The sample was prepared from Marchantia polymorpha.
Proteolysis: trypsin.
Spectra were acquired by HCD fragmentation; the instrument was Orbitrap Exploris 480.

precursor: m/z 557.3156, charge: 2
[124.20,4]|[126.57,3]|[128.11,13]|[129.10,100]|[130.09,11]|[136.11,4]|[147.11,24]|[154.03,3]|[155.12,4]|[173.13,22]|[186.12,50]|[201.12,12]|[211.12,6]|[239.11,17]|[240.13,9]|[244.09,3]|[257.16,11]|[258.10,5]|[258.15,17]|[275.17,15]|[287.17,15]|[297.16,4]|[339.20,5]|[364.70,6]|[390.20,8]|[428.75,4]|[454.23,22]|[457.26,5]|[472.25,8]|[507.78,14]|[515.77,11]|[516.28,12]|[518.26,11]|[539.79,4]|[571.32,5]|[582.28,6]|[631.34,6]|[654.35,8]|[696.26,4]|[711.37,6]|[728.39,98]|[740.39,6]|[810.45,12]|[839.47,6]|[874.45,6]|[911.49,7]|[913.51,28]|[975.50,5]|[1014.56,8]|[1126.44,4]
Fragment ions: y1 147.11 | y2 275.17 | y3 390.20 | y4 518.26 | y5 631.34 | y6 728.39 | y6++ 364.70 | y7++ 428.75 | y8 913.51 | y8++ 457.26 | y9 1014.56 | y9++ 507.78 | b2 201.12 | b3 258.15 | b8 839.47 | y1-H2O 129.10 | y1-NH3 130.09 | y2-H2O 257.16 | y6-NH3 711.37 | b3-H2O 240.13 | a2 173.13 | internal-GK 186.12 | internal-QD 244.09 | internal-TGK 287.17 | internal-PLQ 339.20 | internal-PLQD 454.23 | internal-PLQDQ 582.28
Suggested sequence: VTGKPLQDQK (99%)
Elemental formula: C48H84N14O16
Precursor error: -2.1 ppm
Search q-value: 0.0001
Observed mass: 1112.617 Da
Residues the ladder does not order: none